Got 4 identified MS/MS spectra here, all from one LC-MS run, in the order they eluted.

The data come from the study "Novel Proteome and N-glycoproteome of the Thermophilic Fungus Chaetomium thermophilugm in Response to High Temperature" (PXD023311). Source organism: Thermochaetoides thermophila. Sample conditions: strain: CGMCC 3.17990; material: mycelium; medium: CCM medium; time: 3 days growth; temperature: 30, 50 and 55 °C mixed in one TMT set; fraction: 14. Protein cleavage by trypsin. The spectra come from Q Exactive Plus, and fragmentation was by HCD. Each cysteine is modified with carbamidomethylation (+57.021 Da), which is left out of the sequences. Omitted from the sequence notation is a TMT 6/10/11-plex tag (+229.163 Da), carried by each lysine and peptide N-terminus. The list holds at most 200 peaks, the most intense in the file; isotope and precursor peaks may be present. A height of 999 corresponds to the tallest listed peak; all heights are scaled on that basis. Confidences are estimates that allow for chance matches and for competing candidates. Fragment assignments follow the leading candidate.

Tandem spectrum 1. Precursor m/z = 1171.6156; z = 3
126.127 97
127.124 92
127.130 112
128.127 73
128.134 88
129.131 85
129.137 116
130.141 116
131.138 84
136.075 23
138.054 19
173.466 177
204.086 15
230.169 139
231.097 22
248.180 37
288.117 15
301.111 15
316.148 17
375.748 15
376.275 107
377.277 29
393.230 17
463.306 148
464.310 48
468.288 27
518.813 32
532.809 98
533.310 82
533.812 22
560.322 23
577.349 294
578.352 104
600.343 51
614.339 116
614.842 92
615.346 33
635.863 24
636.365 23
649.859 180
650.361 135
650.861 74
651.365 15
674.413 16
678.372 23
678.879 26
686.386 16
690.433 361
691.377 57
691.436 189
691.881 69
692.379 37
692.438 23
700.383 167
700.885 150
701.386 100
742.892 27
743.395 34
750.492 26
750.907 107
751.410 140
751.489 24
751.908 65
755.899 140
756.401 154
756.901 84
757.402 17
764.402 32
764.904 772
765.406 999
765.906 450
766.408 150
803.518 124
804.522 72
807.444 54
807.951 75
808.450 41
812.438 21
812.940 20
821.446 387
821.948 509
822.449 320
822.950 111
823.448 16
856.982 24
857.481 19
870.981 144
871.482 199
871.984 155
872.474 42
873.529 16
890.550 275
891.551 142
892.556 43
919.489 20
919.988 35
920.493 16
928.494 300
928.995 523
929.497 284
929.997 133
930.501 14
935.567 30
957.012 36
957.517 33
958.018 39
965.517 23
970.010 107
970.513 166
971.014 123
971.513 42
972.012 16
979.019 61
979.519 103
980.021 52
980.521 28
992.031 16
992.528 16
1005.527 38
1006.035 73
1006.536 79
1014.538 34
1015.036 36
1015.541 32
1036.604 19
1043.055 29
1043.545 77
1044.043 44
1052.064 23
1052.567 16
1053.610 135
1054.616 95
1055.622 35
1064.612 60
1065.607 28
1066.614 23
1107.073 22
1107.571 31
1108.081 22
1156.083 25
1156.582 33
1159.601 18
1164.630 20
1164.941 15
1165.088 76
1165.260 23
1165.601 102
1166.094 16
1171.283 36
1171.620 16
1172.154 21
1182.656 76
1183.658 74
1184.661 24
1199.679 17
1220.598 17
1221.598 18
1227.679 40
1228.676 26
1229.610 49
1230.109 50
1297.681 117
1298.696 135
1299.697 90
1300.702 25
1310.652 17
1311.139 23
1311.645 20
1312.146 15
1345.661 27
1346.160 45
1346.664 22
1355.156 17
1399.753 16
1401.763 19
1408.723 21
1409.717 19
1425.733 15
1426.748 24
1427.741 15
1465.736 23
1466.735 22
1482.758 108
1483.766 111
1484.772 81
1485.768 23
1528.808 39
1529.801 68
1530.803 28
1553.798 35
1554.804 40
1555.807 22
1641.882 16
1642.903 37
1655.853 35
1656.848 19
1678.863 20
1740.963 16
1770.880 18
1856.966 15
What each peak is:
m/z 126.13: reporter ion
m/z 127.12: reporter ion
m/z 127.13: reporter ion
m/z 128.13: reporter ion
m/z 128.13: reporter ion
m/z 129.13: reporter ion
m/z 129.14: reporter ion
m/z 130.14: reporter ion
m/z 131.14: reporter ion
m/z 136.08: Imm-Y
m/z 230.17: whole tag
m/z 231.10: int. TE
m/z 288.12: int. DTA
m/z 301.11: int. GQD
m/z 316.15: int. VDT
m/z 375.75: b2^2+
m/z 376.28: y1
m/z 377.28: y1 13C
m/z 393.23: b1
m/z 463.31: y2
m/z 464.31: y2 13C
m/z 468.29: b4^2+
m/z 532.81: b5^2+
m/z 533.31: b5^2+ 13C
m/z 533.81: b5^2+ 13C2
m/z 560.32: y3-NH3
m/z 577.35: y3
m/z 578.35: y3 13C
m/z 614.34: b6^2+
m/z 614.84: b6^2+ 13C
m/z 615.35: b6^2+ 13C2
m/z 649.86: b7^2+
m/z 650.36: b7^2+ 13C
m/z 650.86: b7^2+ 13C2
m/z 651.37: b7^2+ 13C3
m/z 690.43: y4
m/z 691.38: b8-H2O^2+
m/z 691.44: y4 13C
m/z 691.88: b8-H2O^2+ 13C
m/z 692.38: b8-H2O^2+ 13C2
m/z 692.44: y4 13C2
m/z 700.38: b8^2+
m/z 700.89: b8^2+ 13C
m/z 701.39: b8^2+ 13C2
m/z 750.49: b2
m/z 751.49: b2 13C
m/z 755.90: b9-H2O^2+
m/z 756.40: b9-H2O^2+ 13C
m/z 756.90: b9-H2O^2+ 13C2
m/z 757.40: b9-H2O^2+ 13C3
m/z 764.90: b9^2+
m/z 765.41: b9^2+ 13C
m/z 765.91: b9^2+ 13C2
m/z 766.41: b9^2+ 13C3
m/z 803.52: y5
m/z 804.52: y5 13C
m/z 812.44: b10-H2O^2+
m/z 812.94: b10-H2O^2+ 13C
m/z 821.45: b10^2+
m/z 821.95: b10^2+ 13C
m/z 822.45: b10^2+ 13C2
m/z 822.95: b10^2+ 13C3
m/z 870.98: b11^2+
m/z 871.48: b11^2+ 13C
m/z 871.98: b11^2+ 13C2
m/z 873.53: y6-NH3
m/z 890.55: y6
m/z 891.55: y6 13C
m/z 892.56: y6 13C2
m/z 919.49: b12-H2O^2+
m/z 919.99: b12-NH3^2+
m/z 920.49: b12-NH3^2+ 13C
m/z 928.49: b12^2+
m/z 929.00: b12^2+ 13C
m/z 929.50: b12^2+ 13C2
m/z 930.00: b12^2+ 13C3
m/z 935.57: b4
m/z 970.01: b13-H2O^2+
m/z 970.51: b13-H2O^2+ 13C
m/z 971.01: b13-H2O^2+ 13C2
m/z 971.51: b13-H2O^2+ 13C3
m/z 979.02: b13^2+
m/z 979.52: b13^2+ 13C
m/z 980.02: b13^2+ 13C2
m/z 980.52: b13^2+ 13C3
m/z 1005.53: b14-H2O^2+
m/z 1006.04: b14-H2O^2+ 13C
m/z 1006.54: b14-H2O^2+ 13C2
m/z 1014.54: b14^2+
m/z 1015.04: b14^2+ 13C
m/z 1015.54: b14^2+ 13C2
m/z 1043.06: b15^2+
m/z 1053.61: y7
m/z 1054.62: y7 13C
m/z 1055.62: y7 13C2
m/z 1064.61: b5
m/z 1065.61: b5 13C
m/z 1066.61: b5 13C2
m/z 1107.07: b16^2+
m/z 1107.57: b16^2+ 13C
m/z 1108.08: b16^2+ 13C2
m/z 1156.08: b17-NH3^2+
m/z 1156.58: b17-NH3^2+ 13C
m/z 1164.94: precursor-NH3^3+
m/z 1182.66: y8
m/z 1183.66: y8 13C
m/z 1184.66: y8 13C2
m/z 1199.68: a6
m/z 1220.60: b18-NH3^2+
m/z 1227.68: b6
m/z 1228.68: b6 13C
m/z 1297.68: y9
m/z 1310.65: b19^2+
m/z 1399.75: b8
m/z 1408.72: y10-NH3
m/z 1409.72: y10-NH3 13C
m/z 1425.73: y10
m/z 1426.75: y10 13C
m/z 1427.74: y10 13C2
m/z 1465.74: y11-NH3
m/z 1466.74: y11-NH3 13C
m/z 1482.76: y11
m/z 1483.77: y11 13C
m/z 1484.77: y11 13C2
m/z 1485.77: y11 13C3
m/z 1528.81: b9
m/z 1529.80: b9 13C
m/z 1530.80: b9 13C2
m/z 1553.80: y12
m/z 1554.80: y12 13C
m/z 1555.81: y12 13C2
m/z 1641.88: b10
m/z 1740.96: b11
Candidate: YKGQEYATEIVDTAGQDEYSILNSK at M+3
Probability: 99%
Calculated monoisotopic mass: 3508.8182 Da

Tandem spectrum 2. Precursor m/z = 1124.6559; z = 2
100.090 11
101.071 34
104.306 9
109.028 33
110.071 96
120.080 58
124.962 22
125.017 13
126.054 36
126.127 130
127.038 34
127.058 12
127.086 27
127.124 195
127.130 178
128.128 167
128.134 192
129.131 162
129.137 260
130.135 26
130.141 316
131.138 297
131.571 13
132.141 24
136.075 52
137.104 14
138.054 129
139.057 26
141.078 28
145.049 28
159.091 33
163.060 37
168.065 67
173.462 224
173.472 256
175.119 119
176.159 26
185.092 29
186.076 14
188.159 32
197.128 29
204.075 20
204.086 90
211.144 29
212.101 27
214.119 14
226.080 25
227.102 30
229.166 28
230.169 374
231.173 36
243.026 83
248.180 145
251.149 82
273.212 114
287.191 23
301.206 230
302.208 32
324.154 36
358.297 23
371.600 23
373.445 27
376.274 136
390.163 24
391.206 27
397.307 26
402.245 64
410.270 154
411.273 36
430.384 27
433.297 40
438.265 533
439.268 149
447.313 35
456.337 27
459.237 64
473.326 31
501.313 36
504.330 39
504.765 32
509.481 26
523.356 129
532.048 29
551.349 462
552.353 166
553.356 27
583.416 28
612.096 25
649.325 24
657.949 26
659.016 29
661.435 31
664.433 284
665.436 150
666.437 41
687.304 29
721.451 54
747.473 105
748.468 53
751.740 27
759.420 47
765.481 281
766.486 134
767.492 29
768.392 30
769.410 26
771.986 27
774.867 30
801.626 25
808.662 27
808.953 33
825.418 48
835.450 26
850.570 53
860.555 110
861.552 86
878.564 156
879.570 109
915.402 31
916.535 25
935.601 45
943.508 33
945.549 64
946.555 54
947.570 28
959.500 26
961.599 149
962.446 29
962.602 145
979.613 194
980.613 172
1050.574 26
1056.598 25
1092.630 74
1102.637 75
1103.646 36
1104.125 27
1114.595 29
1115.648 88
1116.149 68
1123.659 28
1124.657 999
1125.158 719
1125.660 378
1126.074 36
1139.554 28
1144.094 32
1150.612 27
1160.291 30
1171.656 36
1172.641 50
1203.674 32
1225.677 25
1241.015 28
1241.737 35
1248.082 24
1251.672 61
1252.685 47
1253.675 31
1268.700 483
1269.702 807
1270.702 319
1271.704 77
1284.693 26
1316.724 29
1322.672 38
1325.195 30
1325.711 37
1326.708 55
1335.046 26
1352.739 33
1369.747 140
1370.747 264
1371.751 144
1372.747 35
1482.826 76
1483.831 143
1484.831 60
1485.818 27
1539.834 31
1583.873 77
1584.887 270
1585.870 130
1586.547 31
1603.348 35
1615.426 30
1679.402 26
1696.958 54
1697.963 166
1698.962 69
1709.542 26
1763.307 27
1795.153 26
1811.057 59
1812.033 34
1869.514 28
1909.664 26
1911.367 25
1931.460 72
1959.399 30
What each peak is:
m/z 110.07: Imm-H
m/z 126.13: reporter ion
m/z 127.12: reporter ion
m/z 127.13: reporter ion
m/z 128.13: reporter ion
m/z 128.13: reporter ion
m/z 129.13: reporter ion
m/z 129.14: reporter ion
m/z 130.14: reporter ion
m/z 130.14: reporter ion
m/z 131.14: reporter ion
m/z 132.14: reporter ion 13C
m/z 175.12: y1
m/z 214.12: int. VGG
m/z 227.10: int. PE
m/z 230.17: whole tag
m/z 231.17: whole tag 13C
m/z 251.15: int. HL
m/z 273.21: a1
m/z 301.21: b1
m/z 302.21: b1 13C
m/z 324.15: int. PPE
m/z 402.25: y4
m/z 410.27: a2
m/z 411.27: a2 13C
m/z 438.27: b2
m/z 439.27: b2 13C
m/z 501.31: y5
m/z 523.36: a3
m/z 551.35: b3
m/z 552.35: b3 13C
m/z 553.36: b3 13C2
m/z 664.43: b4
m/z 665.44: b4 13C
m/z 666.44: b4 13C2
m/z 747.47: b5-H2O
m/z 765.48: b5
m/z 766.49: b5 13C
m/z 767.49: b5 13C2
m/z 850.57: a6
m/z 860.56: b6-H2O
m/z 861.55: b6-H2O 13C
m/z 878.56: b6
m/z 879.57: b6 13C
m/z 945.55: y9
m/z 946.56: y9 13C
m/z 961.60: b7-H2O
m/z 962.60: b7-H2O 13C
m/z 979.61: b7
m/z 980.61: b7 13C
m/z 1115.65: precursor-NH3^2+
m/z 1116.15: precursor-NH3^2+ 13C
m/z 1171.66: y11
m/z 1251.67: y12-NH3
m/z 1252.69: y12-NH3 13C
m/z 1268.70: y12
m/z 1269.70: y12 13C
m/z 1270.70: y12 13C2
m/z 1271.70: y12 13C3
m/z 1369.75: y13
m/z 1370.75: y13 13C
m/z 1371.75: y13 13C2
m/z 1372.75: y13 13C3
m/z 1482.83: y14
m/z 1483.83: y14 13C
m/z 1484.83: y14 13C2
m/z 1583.87: y15
m/z 1584.89: y15 13C
m/z 1696.96: y16
m/z 1697.96: y16 13C
m/z 1698.96: y16 13C2
Candidate: AHLLTLTPPEMTVLVGGLR at M+1
Probability: 99%
Calculated monoisotopic mass: 2246.3023 Da

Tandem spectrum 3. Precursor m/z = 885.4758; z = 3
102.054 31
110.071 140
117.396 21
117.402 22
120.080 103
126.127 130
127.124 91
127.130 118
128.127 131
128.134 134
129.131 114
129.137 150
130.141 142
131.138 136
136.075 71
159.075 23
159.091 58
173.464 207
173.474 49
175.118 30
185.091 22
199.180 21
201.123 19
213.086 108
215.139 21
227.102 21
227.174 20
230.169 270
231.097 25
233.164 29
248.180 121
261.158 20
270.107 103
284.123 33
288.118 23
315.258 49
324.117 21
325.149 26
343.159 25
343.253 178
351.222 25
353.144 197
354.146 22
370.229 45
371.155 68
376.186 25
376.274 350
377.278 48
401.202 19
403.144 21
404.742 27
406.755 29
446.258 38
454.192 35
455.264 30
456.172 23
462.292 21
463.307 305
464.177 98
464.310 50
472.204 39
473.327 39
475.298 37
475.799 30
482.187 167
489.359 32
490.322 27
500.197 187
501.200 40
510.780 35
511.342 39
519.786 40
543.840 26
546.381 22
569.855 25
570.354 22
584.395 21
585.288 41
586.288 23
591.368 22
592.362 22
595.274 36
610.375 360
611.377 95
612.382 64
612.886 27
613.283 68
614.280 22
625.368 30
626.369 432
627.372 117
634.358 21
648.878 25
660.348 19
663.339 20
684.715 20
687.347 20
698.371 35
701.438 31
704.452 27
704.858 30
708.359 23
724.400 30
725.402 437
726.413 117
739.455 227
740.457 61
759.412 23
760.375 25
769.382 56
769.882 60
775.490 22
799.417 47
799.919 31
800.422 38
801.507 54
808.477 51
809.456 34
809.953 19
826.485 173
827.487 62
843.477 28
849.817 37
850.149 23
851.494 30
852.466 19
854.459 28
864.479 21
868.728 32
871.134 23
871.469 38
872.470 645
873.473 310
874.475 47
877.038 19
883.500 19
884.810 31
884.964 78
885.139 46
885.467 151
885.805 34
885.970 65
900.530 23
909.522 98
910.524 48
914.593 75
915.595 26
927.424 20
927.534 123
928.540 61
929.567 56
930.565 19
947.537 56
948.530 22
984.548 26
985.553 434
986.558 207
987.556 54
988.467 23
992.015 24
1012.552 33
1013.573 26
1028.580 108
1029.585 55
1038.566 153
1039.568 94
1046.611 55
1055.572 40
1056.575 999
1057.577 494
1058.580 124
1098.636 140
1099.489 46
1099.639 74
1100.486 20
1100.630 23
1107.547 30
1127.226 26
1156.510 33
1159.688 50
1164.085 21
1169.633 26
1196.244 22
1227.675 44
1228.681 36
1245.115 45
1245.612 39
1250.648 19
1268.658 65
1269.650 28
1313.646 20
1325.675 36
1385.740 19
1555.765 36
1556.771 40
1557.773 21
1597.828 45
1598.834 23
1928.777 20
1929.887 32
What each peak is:
m/z 102.05: Imm-E
m/z 120.08: Imm-F
m/z 126.13: reporter ion
m/z 127.12: reporter ion
m/z 127.13: reporter ion
m/z 128.13: reporter ion
m/z 128.13: reporter ion
m/z 129.13: reporter ion
m/z 129.14: reporter ion
m/z 130.14: reporter ion
m/z 131.14: reporter ion
m/z 159.08: int. GT
m/z 185.09: int. PN(deam)-CO
m/z 199.18: int. IL-CO
m/z 201.12: int. IS
m/z 213.09: int. PN(deam)
m/z 227.10: int. EP
m/z 227.17: int. IL
m/z 230.17: whole tag
m/z 231.10: int. TE
m/z 233.16: int. LF-CO
m/z 261.16: int. LF
m/z 270.11: int. PN(deam)G
m/z 284.12: int. PAD
m/z 288.12: int. GTE
m/z 315.26: a1
m/z 343.25: b1
m/z 371.16: int. PN(deam)GT
m/z 376.19: int. LFD
m/z 376.27: y1
m/z 377.28: y1 13C
m/z 401.20: int. GTEI
m/z 403.14: int. N(deam)GTE
m/z 463.31: y2
m/z 464.31: y2 13C
m/z 500.20: int. PN(deam)GTE
m/z 501.20: int. PN(deam)GTE 13C
m/z 511.34: b3
m/z 585.29: int. PADIST
m/z 586.29: int. PADIST 13C
m/z 592.36: y3-H2O
m/z 610.38: y3
m/z 611.38: y3 13C
m/z 612.38: y3 13C2
m/z 613.28: int. PN(deam)GTEI
m/z 626.37: b4
m/z 627.37: b4 13C
m/z 725.40: y4
m/z 739.46: b5
m/z 740.46: b5 13C
m/z 799.42: y12^2+
m/z 799.92: y12^2+ 13C
m/z 800.42: y12^2+ 13C2
m/z 808.48: b6-H2O
m/z 826.49: b6
m/z 827.49: b6 13C
m/z 854.46: y5-H2O
m/z 872.47: y5
m/z 873.47: y5 13C
m/z 874.48: y5 13C2
m/z 885.14: precursor^3+
m/z 885.47: precursor^3+ 13C
m/z 885.81: precursor^3+ 13C2
m/z 909.52: b7-H2O
m/z 910.52: b7-H2O 13C
m/z 927.53: b7
m/z 928.54: b7 13C
m/z 985.55: y6
m/z 986.56: y6 13C
m/z 987.56: y6 13C2
m/z 1028.58: a8
m/z 1029.59: a8 13C
m/z 1038.57: b8-H2O
m/z 1039.57: b8-H2O 13C
m/z 1056.58: b8
m/z 1057.58: b8 13C
m/z 1058.58: b8 13C2
m/z 1098.64: y7
m/z 1099.64: y7 13C
m/z 1107.55: y18^2+
m/z 1227.68: y8
m/z 1228.68: y8 13C
m/z 1250.65: b10-H2O
m/z 1268.66: b10
m/z 1269.65: b10 13C
m/z 1325.68: b11
m/z 1385.74: y10
m/z 1555.77: b13
m/z 1556.77: b13 13C
m/z 1557.77: b13 13C2
m/z 1597.83: y12
m/z 1598.83: y12 13C
Candidate: LPADISTEPN(deam)GTEILFDFSK at M+1
Probability: 90%
Calculated monoisotopic mass: 2652.3940 Da

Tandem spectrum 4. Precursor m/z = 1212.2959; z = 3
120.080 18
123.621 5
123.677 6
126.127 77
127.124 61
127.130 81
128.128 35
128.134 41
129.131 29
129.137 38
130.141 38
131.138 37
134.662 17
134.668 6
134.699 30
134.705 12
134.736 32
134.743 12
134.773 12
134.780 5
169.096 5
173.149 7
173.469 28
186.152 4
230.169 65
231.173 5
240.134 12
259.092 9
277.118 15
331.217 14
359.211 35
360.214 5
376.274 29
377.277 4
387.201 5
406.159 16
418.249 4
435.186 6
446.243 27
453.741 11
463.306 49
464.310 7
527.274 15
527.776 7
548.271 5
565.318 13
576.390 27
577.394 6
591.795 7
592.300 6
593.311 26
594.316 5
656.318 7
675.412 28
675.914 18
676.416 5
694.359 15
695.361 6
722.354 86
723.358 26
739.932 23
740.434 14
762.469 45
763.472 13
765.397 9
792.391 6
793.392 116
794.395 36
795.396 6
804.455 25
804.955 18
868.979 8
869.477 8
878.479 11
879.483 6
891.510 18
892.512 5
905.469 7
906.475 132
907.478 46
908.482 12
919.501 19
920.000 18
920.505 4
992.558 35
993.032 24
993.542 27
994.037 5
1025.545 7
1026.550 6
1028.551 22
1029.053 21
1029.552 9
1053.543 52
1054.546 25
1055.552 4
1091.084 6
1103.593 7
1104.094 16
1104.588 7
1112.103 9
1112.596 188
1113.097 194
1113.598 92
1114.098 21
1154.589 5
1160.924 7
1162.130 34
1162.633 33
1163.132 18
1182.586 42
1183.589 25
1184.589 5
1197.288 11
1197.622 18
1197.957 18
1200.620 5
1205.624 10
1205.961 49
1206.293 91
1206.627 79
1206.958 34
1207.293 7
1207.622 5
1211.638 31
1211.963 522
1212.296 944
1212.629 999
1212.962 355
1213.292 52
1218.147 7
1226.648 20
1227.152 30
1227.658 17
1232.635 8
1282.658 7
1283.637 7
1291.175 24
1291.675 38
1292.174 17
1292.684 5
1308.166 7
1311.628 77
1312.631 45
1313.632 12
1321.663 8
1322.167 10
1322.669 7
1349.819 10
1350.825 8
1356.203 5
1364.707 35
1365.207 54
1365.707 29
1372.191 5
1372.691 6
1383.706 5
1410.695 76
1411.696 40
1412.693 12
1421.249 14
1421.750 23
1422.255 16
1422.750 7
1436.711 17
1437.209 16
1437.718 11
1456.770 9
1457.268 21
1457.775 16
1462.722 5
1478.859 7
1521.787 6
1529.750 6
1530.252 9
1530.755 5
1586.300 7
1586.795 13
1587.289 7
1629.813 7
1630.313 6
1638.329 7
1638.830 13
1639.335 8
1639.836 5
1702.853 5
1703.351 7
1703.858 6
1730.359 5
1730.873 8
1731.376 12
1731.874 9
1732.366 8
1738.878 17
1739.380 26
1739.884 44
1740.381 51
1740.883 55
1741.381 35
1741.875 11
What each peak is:
m/z 120.08: Imm-F
m/z 126.13: reporter ion
m/z 127.12: reporter ion
m/z 127.13: reporter ion
m/z 128.13: reporter ion
m/z 128.13: reporter ion
m/z 129.13: reporter ion
m/z 129.14: reporter ion
m/z 130.14: reporter ion
m/z 131.14: reporter ion
m/z 169.10: int. PA
m/z 230.17: whole tag
m/z 231.17: whole tag 13C
m/z 240.13: int. PAA
m/z 259.09: int. EE
m/z 277.12: int. FE
m/z 331.22: a1
m/z 359.21: b1
m/z 360.21: b1 13C
m/z 376.27: y1
m/z 377.28: y1 13C
m/z 387.20: int. WLS
m/z 406.16: int. FEE
m/z 418.25: a2
m/z 435.19: int. SFEA
m/z 446.24: b2
m/z 463.31: y2
m/z 464.31: y2 13C
m/z 565.32: a3
m/z 576.39: y3
m/z 577.39: y3 13C
m/z 593.31: b3
m/z 594.32: b3 13C
m/z 675.41: y7^2+
m/z 675.91: y7^2+ 13C
m/z 676.42: y7^2+ 13C2
m/z 694.36: a4
m/z 695.36: a4 13C
m/z 722.35: b4
m/z 723.36: b4 13C
m/z 739.93: y8^2+
m/z 740.43: y8^2+ 13C
m/z 762.47: y4
m/z 763.47: y4 13C
m/z 765.40: a5
m/z 793.39: b5
m/z 794.40: b5 13C
m/z 795.40: b5 13C2
m/z 804.46: y9^2+
m/z 804.96: y9^2+ 13C
m/z 868.98: y10^2+
m/z 869.48: y10^2+ 13C
m/z 878.48: a6
m/z 879.48: a6 13C
m/z 891.51: y5
m/z 892.51: y5 13C
m/z 906.48: b6
m/z 907.48: b6 13C
m/z 908.48: b6 13C2
m/z 919.50: y11^2+
m/z 920.00: y11^2+ 13C
m/z 920.51: y11^2+ 13C2
m/z 992.56: y6
m/z 993.03: y12^2+
m/z 993.54: y12^2+ 13C
m/z 994.04: y12^2+ 13C2
m/z 1025.55: a7
m/z 1026.55: a7 13C
m/z 1028.55: y13^2+
m/z 1029.05: y13^2+ 13C
m/z 1029.55: y13^2+ 13C2
m/z 1053.54: b7
m/z 1054.55: b7 13C
m/z 1055.55: b7 13C2
m/z 1103.59: y15-H2O^2+
m/z 1104.09: y15-H2O^2+ 13C
m/z 1104.59: y15-H2O^2+ 13C2
m/z 1112.60: y15^2+
m/z 1113.10: y15^2+ 13C
m/z 1113.60: y15^2+ 13C2
m/z 1114.10: y15^2+ 13C3
m/z 1154.59: a8
m/z 1162.13: y16^2+
m/z 1162.63: y16^2+ 13C
m/z 1163.13: y16^2+ 13C2
m/z 1182.59: b8
m/z 1183.59: b8 13C
m/z 1184.59: b8 13C2
m/z 1205.96: precursor-H2O^3+
m/z 1206.29: precursor-H2O^3+ 13C
m/z 1206.63: precursor-H2O^3+ 13C2
m/z 1206.96: precursor-H2O^3+ 13C3
m/z 1211.96: precursor^3+
m/z 1212.30: precursor^3+ 13C
m/z 1212.63: precursor^3+ 13C2
m/z 1212.96: precursor^3+ 13C3
m/z 1218.15: y17-NH3^2+
m/z 1226.65: y17^2+
m/z 1227.15: y17^2+ 13C
m/z 1227.66: y17^2+ 13C2
m/z 1282.66: y18-NH3^2+
m/z 1283.64: a9
m/z 1291.18: y18^2+
m/z 1291.68: y18^2+ 13C
m/z 1292.17: y18^2+ 13C2
m/z 1292.68: y18^2+ 13C3
m/z 1311.63: b9
m/z 1312.63: b9 13C
m/z 1313.63: b9 13C2
m/z 1321.66: b19^2+
m/z 1322.17: b19^2+ 13C
m/z 1322.67: b19^2+ 13C2
m/z 1349.82: y7
m/z 1350.83: y7 13C
m/z 1356.20: y19-NH3^2+
m/z 1364.71: y19^2+
m/z 1365.21: y19^2+ 13C
m/z 1365.71: y19^2+ 13C2
m/z 1372.19: b20^2+
m/z 1372.69: b20^2+ 13C
m/z 1410.70: b10
m/z 1411.70: b10 13C
m/z 1412.69: b10 13C2
m/z 1421.25: y20^2+
m/z 1421.75: y20^2+ 13C
m/z 1422.26: y20^2+ 13C2
m/z 1422.75: y20^2+ 13C3
m/z 1436.71: b21^2+
m/z 1437.21: b21^2+ 13C
m/z 1437.72: b21^2+ 13C2
m/z 1456.77: y21^2+
m/z 1457.27: y21^2+ 13C
m/z 1457.78: y21^2+ 13C2
m/z 1478.86: y8
m/z 1529.75: b22^2+
m/z 1530.25: b22^2+ 13C
m/z 1530.76: b22^2+ 13C2
m/z 1586.30: b23^2+
m/z 1586.80: b23^2+ 13C
m/z 1587.29: b23^2+ 13C2
m/z 1629.81: b24^2+
m/z 1630.31: b24^2+ 13C
m/z 1638.33: y24^2+
m/z 1638.83: y24^2+ 13C
m/z 1639.34: y24^2+ 13C2
m/z 1639.84: y24^2+ 13C3
Candidate: ESFEALFEEVPAAFTEEEKTEWLSK at M+1
Probability: 99%
Calculated monoisotopic mass: 3632.8746 Da